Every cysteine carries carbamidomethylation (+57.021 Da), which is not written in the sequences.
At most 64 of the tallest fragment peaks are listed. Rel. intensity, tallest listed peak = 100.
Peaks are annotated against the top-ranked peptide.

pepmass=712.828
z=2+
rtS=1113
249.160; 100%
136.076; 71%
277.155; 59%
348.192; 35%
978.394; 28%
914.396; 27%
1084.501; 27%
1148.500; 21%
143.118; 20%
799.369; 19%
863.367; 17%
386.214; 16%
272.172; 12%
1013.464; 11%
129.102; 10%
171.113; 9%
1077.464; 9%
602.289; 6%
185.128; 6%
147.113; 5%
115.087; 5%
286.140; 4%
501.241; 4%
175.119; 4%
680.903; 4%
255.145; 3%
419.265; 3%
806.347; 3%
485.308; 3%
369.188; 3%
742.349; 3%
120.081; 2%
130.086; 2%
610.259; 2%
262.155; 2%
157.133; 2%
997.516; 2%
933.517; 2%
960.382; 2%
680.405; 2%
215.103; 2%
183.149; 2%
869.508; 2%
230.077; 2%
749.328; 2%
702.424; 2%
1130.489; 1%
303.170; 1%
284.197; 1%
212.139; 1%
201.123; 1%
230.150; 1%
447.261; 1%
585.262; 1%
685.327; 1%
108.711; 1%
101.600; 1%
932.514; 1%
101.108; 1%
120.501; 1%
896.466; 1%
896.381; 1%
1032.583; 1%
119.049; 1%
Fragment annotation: 175.12 (y1 +R) | 272.17 (y2 +P) | 386.21 (y3 +N) | 501.24 (y4 +D) | 602.29 (y5 +T) | 749.33 (y6 +M[Oxidation]) | 806.35 (y7 +G) | 863.37 (y8 +G) | 978.39 (y9 +D) | 1077.46 (y10 +V) | 1148.50 (y11 +A) | 277.16 (b2 +YI) | 348.19 (b3 +A) | 447.26 (b4 +V) | 255.15 (y2-NH3) | 369.19 (y3-NH3) | 585.26 (y5-NH3) | 685.33 (y6-CH4SO) | 742.35 (y7-CH4SO) | 799.37 (y8-CH4SO) | 914.40 (y9-CH4SO) | 960.38 (y9-H2O) | 1013.46 (y10-CH4SO) | 1084.50 (y11-CH4SO) | 1130.49 (y11-H2O) | 249.16 (a2) | 419.27 (a4) | 143.12 (internal-AV-CO) | 157.13 (internal-IA-CO) | 171.11 (internal-AV) | 185.13 (internal-IA) | 215.10 (internal-VD) | 230.08 (internal-DN) | 284.20 (internal-IAV) | 286.14 (internal-AVD) | 136.08 (imm. Y)
Peptide call: YIAVDGGM[Oxidation]TDNPR
Certainty: 0.99
Other contenders: none
Mods: oxidation on M8 | Elemental formula: C59H93N17O22S | Organism: Acetivibrio thermocellus | Precursor neutral mass: 1423.641 Da | Order not shown by the fragments: Y1-I2

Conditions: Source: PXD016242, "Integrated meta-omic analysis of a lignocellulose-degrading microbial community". Conditions of this sample: organism: SEM1b microbial consortium (Ruminiclostridium thermocellum, Coprothermobacter proteolyticus, Methanothermobacter thermautotrophicus and others); material: cells from culture; medium: spruce cellulose medium; time: 23 h. Proteins were digested with trypsin. Mass spectrometer Q Exactive, fragmentation HCD.